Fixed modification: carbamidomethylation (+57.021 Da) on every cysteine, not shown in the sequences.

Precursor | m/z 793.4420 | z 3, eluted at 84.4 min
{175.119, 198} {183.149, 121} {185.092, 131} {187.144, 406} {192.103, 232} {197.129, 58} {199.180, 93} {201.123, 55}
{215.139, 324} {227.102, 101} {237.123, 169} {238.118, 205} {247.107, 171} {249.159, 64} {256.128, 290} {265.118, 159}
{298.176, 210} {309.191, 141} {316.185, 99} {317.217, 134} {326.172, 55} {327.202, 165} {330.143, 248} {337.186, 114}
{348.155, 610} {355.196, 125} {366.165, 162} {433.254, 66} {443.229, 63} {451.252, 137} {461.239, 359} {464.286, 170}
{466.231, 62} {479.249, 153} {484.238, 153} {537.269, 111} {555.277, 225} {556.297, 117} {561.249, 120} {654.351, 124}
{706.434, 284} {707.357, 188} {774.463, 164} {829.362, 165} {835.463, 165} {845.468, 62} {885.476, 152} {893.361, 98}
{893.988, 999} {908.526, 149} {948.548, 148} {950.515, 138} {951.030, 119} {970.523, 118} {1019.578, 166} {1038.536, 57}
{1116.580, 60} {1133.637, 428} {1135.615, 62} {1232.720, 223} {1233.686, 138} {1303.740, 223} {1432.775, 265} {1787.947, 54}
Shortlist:
1. YTTLIPGTVEAVNALKNEFGLK: 90%
Formula: C109H176N26O33
Matched intensity: 63%
Bond coverage: 14 of 21
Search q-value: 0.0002
Precursor neutral mass: 2377.304 Da
Annotated peaks: y3 +GLK at 317.217, y4 +F at 464.286, y7 +KNE at 835.463, y8 +L at 948.548, y9 +A at 1019.578, y10 +N at 1133.637, y12 +AV at 1303.740, y13 +E at 1432.775, y16^2 +GTV at 845.468, y17^2 +P at 893.988, y18^2 +I at 950.515, b2 +YT at 265.118, b3 +T at 366.165, b4 +L at 479.249, b21^2 at 1116.580, y17-NH3^2 at 885.476, b2-H2O at 247.107, b3-H2O at 348.155, b4-H2O at 461.239, a2 at 237.123, a4 at 451.252, internal-TL-CO at 187.144, internal-TL-H2O at 197.129, internal-TV at 201.123, internal-TL at 215.139, internal-PGT-H2O at 238.118, internal-PGT at 256.128, internal-TTL-H2O at 298.176, internal-TTL at 316.185, internal-PGTV at 355.196, internal-PGTVE at 484.238, internal-PGTVEA at 555.277

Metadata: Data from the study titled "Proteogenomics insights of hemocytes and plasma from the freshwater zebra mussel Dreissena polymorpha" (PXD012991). Sample from Dreissena polymorpha. Proteins were digested with trypsin. Measured on Q Exactive.